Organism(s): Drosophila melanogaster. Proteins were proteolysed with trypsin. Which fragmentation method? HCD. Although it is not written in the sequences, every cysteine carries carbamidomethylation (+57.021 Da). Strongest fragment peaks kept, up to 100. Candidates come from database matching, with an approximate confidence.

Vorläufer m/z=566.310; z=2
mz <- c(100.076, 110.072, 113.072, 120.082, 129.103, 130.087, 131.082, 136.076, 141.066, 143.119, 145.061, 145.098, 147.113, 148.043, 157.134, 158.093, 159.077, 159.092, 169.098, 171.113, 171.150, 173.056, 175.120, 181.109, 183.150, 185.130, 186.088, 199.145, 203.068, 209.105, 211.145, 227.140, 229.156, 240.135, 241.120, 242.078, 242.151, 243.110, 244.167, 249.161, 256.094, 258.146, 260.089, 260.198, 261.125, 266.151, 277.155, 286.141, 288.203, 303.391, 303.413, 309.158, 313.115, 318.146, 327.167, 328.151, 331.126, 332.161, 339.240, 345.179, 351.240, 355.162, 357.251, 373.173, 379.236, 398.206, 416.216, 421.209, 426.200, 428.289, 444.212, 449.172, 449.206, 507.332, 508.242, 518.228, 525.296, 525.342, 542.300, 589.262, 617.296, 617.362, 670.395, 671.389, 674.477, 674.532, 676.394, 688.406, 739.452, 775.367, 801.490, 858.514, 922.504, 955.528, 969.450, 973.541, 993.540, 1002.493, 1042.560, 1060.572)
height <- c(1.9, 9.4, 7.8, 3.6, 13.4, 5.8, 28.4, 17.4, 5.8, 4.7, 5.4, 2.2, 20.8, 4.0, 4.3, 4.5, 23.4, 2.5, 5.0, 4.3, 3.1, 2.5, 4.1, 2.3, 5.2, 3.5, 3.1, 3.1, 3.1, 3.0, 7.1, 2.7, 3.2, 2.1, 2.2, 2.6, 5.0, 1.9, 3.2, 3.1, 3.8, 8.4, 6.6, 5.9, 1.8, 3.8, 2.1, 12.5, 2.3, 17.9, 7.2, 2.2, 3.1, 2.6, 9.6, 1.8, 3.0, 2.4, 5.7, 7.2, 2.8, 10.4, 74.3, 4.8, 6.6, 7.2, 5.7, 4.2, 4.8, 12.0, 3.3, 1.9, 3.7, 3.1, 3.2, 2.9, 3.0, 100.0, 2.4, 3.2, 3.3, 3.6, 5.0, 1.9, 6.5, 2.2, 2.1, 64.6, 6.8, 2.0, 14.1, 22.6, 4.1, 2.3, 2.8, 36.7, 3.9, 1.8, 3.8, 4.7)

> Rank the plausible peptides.
1. ASN(deam)GLYPAPLK (0.99)

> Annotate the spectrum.
525.342 y5
357.251 y3
688.406 y6
973.541 y9
131.082 a2
159.077 b2
858.514 y8
147.113 y1
136.076 Imm-Y
801.490 y7
129.103 y1-H2O
286.141 internal-N(deam)GL
428.289 y4
211.145 internal-PL
379.236 internal-PAPL
260.089 internal-SN(deam)G
260.198 y2
130.087 y1-NH3
141.066 b2-H2O
416.216 a5
339.240 y3-H2O
145.061 internal-N(deam)G-CO
183.150 internal-PL-CO
169.098 internal-PA
426.200 b5-H2O
373.173 internal-SN(deam)GL
143.119 internal-GL-CO
1060.572 y10
171.113 internal-GL
266.151 internal-PAP
1042.560 y10-H2O
256.094 b3-H2O
449.206 internal-N(deam)GLY
444.212 b5
589.262 b6-H2O
313.115 b4-H2O
203.068 internal-SN(deam)
249.161 internal-LY-CO
331.126 b4
242.078 internal-SN(deam)G-H2O
173.056 internal-N(deam)G
332.161 internal-YPA
277.155 internal-LY
775.367 b8
261.125 internal-YP

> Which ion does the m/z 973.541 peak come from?
Assignment for m/z 973.541: y9, i.e. the last 9 residues (NGLYPAPLK), charge 1+.

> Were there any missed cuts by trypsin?
No.

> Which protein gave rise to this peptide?
Trifunctional enzyme subunit alpha, mitochondrial (Mtpalpha, Q9V397), residues 305 to 315.

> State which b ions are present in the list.
b2, b4, b5 and b8.